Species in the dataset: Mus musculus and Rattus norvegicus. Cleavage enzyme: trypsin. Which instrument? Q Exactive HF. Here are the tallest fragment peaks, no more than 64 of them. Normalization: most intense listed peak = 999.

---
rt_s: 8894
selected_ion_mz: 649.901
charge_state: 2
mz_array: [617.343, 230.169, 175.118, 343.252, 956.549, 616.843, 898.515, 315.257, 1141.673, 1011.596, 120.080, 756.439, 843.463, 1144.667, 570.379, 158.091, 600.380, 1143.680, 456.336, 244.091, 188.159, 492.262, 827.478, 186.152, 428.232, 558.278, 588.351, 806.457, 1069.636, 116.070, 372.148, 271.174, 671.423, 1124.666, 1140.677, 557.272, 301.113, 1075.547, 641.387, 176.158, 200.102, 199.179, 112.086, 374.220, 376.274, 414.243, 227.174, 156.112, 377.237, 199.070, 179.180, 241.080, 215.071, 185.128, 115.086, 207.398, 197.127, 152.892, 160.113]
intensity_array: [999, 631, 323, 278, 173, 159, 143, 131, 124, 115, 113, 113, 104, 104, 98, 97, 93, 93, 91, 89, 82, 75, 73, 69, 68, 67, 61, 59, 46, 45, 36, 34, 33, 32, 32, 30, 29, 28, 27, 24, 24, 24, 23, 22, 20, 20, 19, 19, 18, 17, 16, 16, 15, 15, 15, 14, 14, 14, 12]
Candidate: [TMT6plex]-IINEGAAILR
Confidence in the match: 0.99
Modifications: a TMT 6/10/11-plex tag on the N-terminus; Monoisotopic mass: 1297.7921 Da; Intensity explained: 49%; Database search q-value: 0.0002
Peak assignments:
112.086	R-NH3 immonium
158.091	y1-NH3
175.118	y1
200.102	int. GAA
230.169	intact tag
271.174	y2-NH3
301.113	int. NEG
315.257	a1
343.252	b1
372.148	int. NEGA
456.336	b2
570.379	b3
600.380	y6
641.387	p-NH3 2+
756.439	b5
827.478	b6
843.463	y8
898.515	b7
956.549	y9
1011.596	b8